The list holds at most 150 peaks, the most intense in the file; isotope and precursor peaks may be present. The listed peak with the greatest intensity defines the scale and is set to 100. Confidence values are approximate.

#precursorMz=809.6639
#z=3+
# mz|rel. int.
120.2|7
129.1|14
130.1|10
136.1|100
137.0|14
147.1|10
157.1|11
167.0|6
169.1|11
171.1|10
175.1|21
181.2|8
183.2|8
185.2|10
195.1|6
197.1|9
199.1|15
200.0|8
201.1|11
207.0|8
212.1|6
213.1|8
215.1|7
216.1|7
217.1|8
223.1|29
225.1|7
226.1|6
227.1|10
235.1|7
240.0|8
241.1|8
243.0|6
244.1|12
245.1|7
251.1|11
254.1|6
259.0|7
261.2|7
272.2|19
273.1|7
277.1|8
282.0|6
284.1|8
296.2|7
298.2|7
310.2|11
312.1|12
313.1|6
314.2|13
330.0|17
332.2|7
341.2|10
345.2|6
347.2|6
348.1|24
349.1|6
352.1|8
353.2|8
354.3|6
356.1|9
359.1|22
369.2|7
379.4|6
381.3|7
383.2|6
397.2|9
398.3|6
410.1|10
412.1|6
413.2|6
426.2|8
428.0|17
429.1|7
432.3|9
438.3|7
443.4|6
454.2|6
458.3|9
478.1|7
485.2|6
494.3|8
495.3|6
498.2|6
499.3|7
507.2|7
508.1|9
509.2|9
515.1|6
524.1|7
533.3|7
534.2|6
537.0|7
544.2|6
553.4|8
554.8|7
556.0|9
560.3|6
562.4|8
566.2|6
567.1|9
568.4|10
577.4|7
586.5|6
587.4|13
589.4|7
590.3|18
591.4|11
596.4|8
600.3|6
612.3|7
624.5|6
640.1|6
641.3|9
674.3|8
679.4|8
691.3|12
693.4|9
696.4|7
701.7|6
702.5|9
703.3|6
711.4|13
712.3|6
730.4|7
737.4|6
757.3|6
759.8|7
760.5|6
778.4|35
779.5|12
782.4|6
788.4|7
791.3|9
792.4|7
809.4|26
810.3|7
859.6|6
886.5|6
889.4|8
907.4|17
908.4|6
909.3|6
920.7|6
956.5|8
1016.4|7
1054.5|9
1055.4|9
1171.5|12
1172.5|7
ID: LADLEHS(ph)SGESS(ph)FESTGTGLSR (less likely, 25%); or LADLEHSS(ph)GESS(ph)FESTGTGLSR (less likely, 20%); or LADLEHS(ph)S(ph)GESSFESTGTGLSR (less likely, 15%); or LADLEHSSGES(ph)S(ph)FESTGTGLSR (less likely, 15%)
Measured neutral mass: 2425.970 Da
Annotation for the first candidate:
- a2 or y1-H2O, 157.1
- y1, 175.1
- b2, 185.2
- y2-H2O, 244.1
- b4, 413.2
- y4, 432.3
- y5, 533.3
- b11-H3PO4++, 554.8
- y6, 590.3
- y7-NH3, 674.3
- b6, 679.4
- y7, 691.3
- y8, 778.4
- y8 isotope, 779.5
- y15++, 791.3
- y9-H2O, 889.4
- y9, 907.4
- y9 isotope, 908.4
- y10, 1054.5

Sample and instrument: Organism of origin: Mus musculus. Recorded on Orbitrap Fusion Lumos. Fragment masses are of low resolution, good to about 0.5 m/z.